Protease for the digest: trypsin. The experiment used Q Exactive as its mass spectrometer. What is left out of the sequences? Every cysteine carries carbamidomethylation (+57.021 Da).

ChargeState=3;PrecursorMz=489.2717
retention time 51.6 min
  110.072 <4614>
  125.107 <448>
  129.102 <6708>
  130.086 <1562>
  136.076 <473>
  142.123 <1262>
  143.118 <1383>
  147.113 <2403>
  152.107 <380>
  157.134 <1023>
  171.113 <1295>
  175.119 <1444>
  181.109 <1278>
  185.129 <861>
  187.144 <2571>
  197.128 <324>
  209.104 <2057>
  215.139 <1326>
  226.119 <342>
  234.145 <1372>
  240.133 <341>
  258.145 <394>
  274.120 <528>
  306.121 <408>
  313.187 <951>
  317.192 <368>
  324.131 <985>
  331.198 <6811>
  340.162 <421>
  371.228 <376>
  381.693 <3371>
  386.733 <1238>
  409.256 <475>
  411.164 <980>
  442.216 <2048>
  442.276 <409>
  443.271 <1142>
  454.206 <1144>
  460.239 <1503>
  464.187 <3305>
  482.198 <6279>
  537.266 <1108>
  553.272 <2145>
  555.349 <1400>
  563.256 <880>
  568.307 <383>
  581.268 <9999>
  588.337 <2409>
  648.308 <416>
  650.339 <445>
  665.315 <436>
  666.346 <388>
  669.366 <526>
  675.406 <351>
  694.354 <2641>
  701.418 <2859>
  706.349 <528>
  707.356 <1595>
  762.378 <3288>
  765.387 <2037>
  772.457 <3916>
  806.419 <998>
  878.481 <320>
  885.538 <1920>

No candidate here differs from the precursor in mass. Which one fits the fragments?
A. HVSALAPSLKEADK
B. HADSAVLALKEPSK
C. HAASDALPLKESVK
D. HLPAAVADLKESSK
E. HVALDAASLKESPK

Select B (HADSAVLALKEPSK).

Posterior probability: 99%
Explained peaks: imm(H) (110.072), y1-H2O (129.102), y1-NH3 (130.086), internal AV-CO (143.118), y1 (147.113), internal LA-CO (157.134), internal AV (171.113), a2 (181.109), internal LA (185.129), b2 (209.104), y2 (234.145), internal KE-H2O (240.133), internal KE (258.145), b3-H2O (306.121), y3-H2O (313.187), b3 (324.131), y3 (331.198), internal LKE (371.228), y7++ (386.733), b4 (411.164), y8++ (443.271), a5 (454.206), y4 (460.239), b5-H2O (464.187), b5 (482.198), a6 (553.272), b6-H2O (563.256), b11++ (568.307), b6 (581.268), y5 (588.337), b7 (694.354), y6 (701.418), b8 (765.387), y7 (772.457), b9 (878.481), y8 (885.538)